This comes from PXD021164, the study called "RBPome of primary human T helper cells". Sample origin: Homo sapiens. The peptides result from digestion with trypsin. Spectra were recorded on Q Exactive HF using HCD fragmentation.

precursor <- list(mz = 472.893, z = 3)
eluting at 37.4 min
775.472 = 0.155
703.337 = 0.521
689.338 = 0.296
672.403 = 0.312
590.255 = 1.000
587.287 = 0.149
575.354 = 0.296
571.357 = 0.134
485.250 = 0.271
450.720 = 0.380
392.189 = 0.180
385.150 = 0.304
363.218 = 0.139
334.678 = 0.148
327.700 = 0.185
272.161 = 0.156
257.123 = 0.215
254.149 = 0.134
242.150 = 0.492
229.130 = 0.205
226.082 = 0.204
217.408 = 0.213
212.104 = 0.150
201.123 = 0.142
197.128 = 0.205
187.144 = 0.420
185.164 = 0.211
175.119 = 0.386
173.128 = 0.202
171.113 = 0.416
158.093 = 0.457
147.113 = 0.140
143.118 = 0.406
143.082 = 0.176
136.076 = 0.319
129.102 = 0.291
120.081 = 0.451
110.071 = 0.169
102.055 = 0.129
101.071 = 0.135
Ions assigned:
147.113,y1 +K
485.250,y7^2
587.287,y9^2 +GF
129.102,y1-18
226.082,b2-18
102.055,a1
101.071,immonium Q
110.071,immonium H
120.081,immonium F
136.076,immonium Y
Best candidate: ENGFTQH[Carbamidomethyl]VYHK
How sure: outside chance, 20%
Close rivals: ENGFTQHVYH[Carbamidomethyl]K [outside chance, 20%]